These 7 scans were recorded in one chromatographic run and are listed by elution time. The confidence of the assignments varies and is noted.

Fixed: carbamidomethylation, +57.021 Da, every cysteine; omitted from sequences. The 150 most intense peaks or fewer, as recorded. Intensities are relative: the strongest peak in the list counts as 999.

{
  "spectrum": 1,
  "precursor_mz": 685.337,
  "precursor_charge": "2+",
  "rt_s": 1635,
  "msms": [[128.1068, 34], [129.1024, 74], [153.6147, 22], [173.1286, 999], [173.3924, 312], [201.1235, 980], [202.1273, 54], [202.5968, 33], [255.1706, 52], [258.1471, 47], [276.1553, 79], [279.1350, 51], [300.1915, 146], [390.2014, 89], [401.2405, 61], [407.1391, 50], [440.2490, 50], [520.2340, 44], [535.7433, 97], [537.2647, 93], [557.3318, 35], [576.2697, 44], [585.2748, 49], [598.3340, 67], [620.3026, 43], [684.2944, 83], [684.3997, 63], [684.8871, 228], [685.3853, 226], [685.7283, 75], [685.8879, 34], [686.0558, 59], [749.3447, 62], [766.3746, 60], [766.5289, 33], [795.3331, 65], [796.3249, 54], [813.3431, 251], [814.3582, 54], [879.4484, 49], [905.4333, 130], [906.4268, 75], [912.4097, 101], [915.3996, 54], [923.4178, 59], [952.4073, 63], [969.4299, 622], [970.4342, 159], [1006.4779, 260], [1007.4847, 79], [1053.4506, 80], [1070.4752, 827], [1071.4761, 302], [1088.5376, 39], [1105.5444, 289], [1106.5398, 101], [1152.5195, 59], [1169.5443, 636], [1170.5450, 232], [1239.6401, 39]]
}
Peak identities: 173.1286 -> a2 | 201.1235 -> b2 | 202.1273 -> b2 M+1 | 258.1471 -> y2-H2O | 276.1553 -> y2 | 300.1915 -> b3 | 390.2014 -> y3 | 401.2405 -> b4 | 440.2490 -> b5-H2O | 520.2340 -> y4-NH3 | 535.7433 -> y9++ | 537.2647 -> y4 | 557.3318 -> b6 | 576.2697 -> y10-H2O++ | 585.2748 -> y10++ | 620.3026 -> y5-CH4SO | 749.3447 -> y6-CH4SO | 795.3331 -> y6-H2O | 796.3249 -> y6-NH3 | 813.3431 -> y6 | 905.4333 -> y8-CH4SO | 912.4097 -> y7 | 952.4073 -> y8-NH3 | 969.4299 -> y8 | 970.4342 -> y8 M+1 | 1006.4779 -> y9-CH4SO | 1007.4847 -> y9-CH4SO M+1 | 1053.4506 -> y9-NH3 | 1070.4752 -> y9 | 1071.4761 -> y9 M+1 | 1105.5444 -> y10-CH4SO | 1106.5398 -> y10-CH4SO M+1 | 1152.5195 -> y10-NH3 | 1169.5443 -> y10 | 1170.5450 -> y10 M+1
Best hit: TVVTGVEM[+15.9949]FNKE
Match confidence: firm, 99%
Modified residues: oxidation on M8 | Calculated mass: 1368.6595 Da | Protein: Elongation factor Tu (tuf, A0A0D8FWX0) | Residues: 255-266

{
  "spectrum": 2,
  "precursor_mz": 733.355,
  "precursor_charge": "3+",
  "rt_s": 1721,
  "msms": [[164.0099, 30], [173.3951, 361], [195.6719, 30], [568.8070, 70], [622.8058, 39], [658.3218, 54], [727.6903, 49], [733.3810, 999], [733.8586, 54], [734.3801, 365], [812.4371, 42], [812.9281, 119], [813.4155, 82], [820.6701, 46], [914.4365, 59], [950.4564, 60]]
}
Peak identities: 622.8058 -> y12++ | 658.3218 -> y13++ | 727.6903 -> p-NH3+++ | 812.9281 -> y16++ | 914.4365 -> y8 | 950.4564 -> y18++
Best hit: QAVDCPVLAGATTN[+0.9840]DTAHSLR
Match confidence: fair, 80%

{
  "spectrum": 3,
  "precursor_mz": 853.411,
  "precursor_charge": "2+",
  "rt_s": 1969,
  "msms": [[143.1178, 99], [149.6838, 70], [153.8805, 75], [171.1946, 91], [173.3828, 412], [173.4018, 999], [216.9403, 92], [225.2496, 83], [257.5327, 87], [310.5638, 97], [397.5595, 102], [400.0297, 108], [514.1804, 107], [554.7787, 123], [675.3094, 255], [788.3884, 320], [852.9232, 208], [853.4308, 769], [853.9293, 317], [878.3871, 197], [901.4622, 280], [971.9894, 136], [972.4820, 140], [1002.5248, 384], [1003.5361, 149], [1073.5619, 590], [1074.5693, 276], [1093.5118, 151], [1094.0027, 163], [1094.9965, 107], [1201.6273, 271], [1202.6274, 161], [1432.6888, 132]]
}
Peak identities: 675.3094 -> y6 | 788.3884 -> y7 | 901.4622 -> y8 | 1002.5248 -> y9 | 1003.5361 -> y9 M+1 | 1073.5619 -> y10 | 1074.5693 -> y10 M+1 | 1201.6273 -> y11 | 1202.6274 -> y11 M+1
Best hit: EGGNFQATIIDQAEGR
Match confidence: good, 90%
Modified residues: none | Calculated mass: 1704.8067 Da | Protein: Heme-binding protein A (hbpA, A0A0D8FTQ9) | Residues: 407-422

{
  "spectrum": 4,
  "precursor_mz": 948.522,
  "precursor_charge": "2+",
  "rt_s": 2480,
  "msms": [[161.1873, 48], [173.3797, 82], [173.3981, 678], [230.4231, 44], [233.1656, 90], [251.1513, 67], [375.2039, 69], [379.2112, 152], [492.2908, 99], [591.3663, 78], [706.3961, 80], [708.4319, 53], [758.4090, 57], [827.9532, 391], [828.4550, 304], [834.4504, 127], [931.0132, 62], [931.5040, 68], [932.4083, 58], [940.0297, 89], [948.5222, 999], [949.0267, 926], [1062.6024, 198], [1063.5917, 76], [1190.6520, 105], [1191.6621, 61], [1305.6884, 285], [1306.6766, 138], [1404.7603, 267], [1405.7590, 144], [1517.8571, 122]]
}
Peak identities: 251.1513 -> HL internal | 379.2112 -> b3 | 492.2908 -> b4 | 591.3663 -> b5 | 706.3961 -> b6 | 708.4319 -> y6 | 827.9532 -> y14++ | 828.4550 -> y14++ M+1 | 834.4504 -> b7 | 948.5222 -> p++ | 949.0267 -> p++ M+1 | 1062.6024 -> y9 | 1190.6520 -> y10 | 1191.6621 -> y10 M+1 | 1305.6884 -> y11 | 1404.7603 -> y12 | 1405.7590 -> y12 M+1 | 1517.8571 -> y13
Best hit: LQHLVDQPAWITSFLK
Match confidence: good, 90%
Modified residues: none | Calculated mass: 1895.0305 Da | Protein: Periplasmic oligopeptide-binding protein (oppA, A0A0D8FXN5) | Residues: 375-390

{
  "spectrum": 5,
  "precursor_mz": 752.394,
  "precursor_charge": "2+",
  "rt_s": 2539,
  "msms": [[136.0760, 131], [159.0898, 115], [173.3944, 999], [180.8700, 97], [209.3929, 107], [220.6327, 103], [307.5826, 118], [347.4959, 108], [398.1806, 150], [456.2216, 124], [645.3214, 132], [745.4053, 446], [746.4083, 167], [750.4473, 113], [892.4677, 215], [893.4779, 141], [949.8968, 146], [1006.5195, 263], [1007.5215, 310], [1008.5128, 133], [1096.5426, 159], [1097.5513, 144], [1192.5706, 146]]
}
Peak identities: 159.0898 -> imm(W) | 398.1806 -> PWN internal | 645.3214 -> y11++ | 745.4053 -> y7 | 746.4083 -> y7 M+1 | 892.4677 -> y8 | 893.4779 -> y8 M+1 | 1006.5195 -> y9 | 1007.5215 -> y9 M+1 | 1192.5706 -> y10
Best hit: ITPWNFPLAMGTR
Match confidence: good, 90%
Modified residues: none | Calculated mass: 1502.7704 Da | Protein: Succinate-semialdehyde dehydrogenase [NADP(+)] GabD (gabD2, A0A0D8FTL2) | Residues: 158-170

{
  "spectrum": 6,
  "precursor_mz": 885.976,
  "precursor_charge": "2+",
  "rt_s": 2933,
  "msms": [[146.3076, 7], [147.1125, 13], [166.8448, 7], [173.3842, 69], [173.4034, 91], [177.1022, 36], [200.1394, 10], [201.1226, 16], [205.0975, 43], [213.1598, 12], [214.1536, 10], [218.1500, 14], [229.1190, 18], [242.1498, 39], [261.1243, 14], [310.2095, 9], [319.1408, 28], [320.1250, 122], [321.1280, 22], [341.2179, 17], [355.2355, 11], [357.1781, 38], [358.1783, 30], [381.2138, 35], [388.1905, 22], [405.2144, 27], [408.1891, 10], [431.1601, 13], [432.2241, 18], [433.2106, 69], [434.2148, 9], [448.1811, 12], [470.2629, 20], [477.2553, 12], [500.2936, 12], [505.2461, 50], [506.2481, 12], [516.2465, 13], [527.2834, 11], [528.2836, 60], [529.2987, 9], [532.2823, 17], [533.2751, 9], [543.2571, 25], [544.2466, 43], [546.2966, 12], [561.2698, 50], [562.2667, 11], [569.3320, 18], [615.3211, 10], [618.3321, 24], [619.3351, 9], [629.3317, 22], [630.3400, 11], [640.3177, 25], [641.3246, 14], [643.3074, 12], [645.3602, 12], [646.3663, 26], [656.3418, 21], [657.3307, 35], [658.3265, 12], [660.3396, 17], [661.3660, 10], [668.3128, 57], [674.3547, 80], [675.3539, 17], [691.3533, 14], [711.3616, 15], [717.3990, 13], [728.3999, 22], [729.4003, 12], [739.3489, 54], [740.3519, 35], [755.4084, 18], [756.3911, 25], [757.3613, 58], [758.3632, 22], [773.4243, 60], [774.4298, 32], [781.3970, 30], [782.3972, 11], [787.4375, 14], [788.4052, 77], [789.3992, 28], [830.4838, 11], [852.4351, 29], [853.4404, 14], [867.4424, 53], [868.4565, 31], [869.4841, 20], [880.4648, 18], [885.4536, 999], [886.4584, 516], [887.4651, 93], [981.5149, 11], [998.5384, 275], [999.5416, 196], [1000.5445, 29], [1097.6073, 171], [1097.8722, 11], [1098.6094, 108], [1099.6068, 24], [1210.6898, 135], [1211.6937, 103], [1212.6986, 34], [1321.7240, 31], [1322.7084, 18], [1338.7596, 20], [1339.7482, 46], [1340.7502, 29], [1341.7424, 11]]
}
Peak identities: 147.1125 -> y1 | 177.1022 -> a2 | 200.1394 -> y2-H2O | 201.1226 -> y2-NH3 | 205.0975 -> b2 | 213.1598 -> LV internal | 214.1536 -> LQ-CO internal | 218.1500 -> y2 | 229.1190 -> N[+0.9840]L internal | 242.1498 -> LQ internal | 261.1243 -> PY internal | 320.1250 -> b3 | 321.1280 -> b3 M+1 | 341.2179 -> QLV internal | 355.2355 -> LQL internal | 357.1781 -> N[+0.9840]LQ internal | 358.1783 -> PPY internal | 381.2138 -> y3 | 405.2144 -> a4 | 433.2106 -> b4 | 434.2148 -> b4 M+1 | 470.2629 -> N[+0.9840]LQL internal | 505.2461 -> PPYF internal | 506.2481 -> PPYF internal M+1 | 528.2836 -> y4 | 533.2751 -> a5 | 543.2571 -> b5-H2O | 544.2466 -> b5-NH3 | 561.2698 -> b5 | 656.3418 -> b6-H2O | 657.3307 -> b6-NH3 | 661.3660 -> y11-NH3++ | 668.3128 -> PPYFY internal | 674.3547 -> b6 | 675.3539 -> b6 M+1 | 691.3533 -> y5 | 739.3489 -> PPYFYA internal | 740.3519 -> PPYFYA internal M+1 | 755.4084 -> b7-H2O | 756.3911 -> b7-NH3 | 773.4243 -> b7 | 774.4298 -> b7 M+1 | 788.4052 -> y6 | 869.4841 -> b8-NH3 | 981.5149 -> y8-NH3 | 998.5384 -> y8 | 999.5416 -> y8 M+1 | 1000.5445 -> y8 M+2 | 1097.6073 -> y9 | 1098.6094 -> y9 M+1 | 1099.6068 -> y9 M+2 | 1210.6898 -> y10 | 1211.6937 -> y10 M+1 | 1212.6986 -> y10 M+2 | 1321.7240 -> y11-NH3 | 1338.7596 -> y11
Best hit: GFN[+0.9840]LQLVLPPYFYAK
Match confidence: good, 95%
Modified residues: deamidation on N3 | Calculated mass: 1769.9392 Da | Protein: Heme-binding protein A (hbpA, A0A0D8FTQ9) | Residues: 360-374

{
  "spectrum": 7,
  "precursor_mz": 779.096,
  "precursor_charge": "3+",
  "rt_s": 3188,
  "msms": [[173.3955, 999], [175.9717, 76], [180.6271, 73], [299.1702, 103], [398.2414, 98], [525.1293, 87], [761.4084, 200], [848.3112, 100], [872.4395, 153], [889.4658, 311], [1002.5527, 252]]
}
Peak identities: 299.1702 -> b3 | 398.2414 -> b4 | 761.4084 -> y7 | 872.4395 -> y8-NH3 | 889.4658 -> y8 | 1002.5527 -> y9
Best hit: GIQVVNVFFGGTLIQDLETVGK picked at isotope +1
Match confidence: tentative, 60%

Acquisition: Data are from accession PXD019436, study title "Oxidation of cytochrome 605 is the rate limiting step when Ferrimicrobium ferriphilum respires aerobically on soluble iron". The sample comes from Ferrimicrobium acidiphilum DSM 19497. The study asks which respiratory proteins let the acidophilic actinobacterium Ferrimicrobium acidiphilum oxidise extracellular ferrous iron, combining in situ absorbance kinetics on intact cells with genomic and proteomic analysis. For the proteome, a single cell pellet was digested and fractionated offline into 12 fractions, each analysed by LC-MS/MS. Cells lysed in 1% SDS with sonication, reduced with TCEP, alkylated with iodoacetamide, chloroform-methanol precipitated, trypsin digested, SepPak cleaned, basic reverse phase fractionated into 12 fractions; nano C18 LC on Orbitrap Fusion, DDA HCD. Conditions of this sample: run type: fraction series; strain: DSM 19497; material: cells; fraction: basic reverse phase fraction 06. Peptides were generated by digestion with trypsin. Acquisition details: instrument Orbitrap Fusion, fragmentation HCD.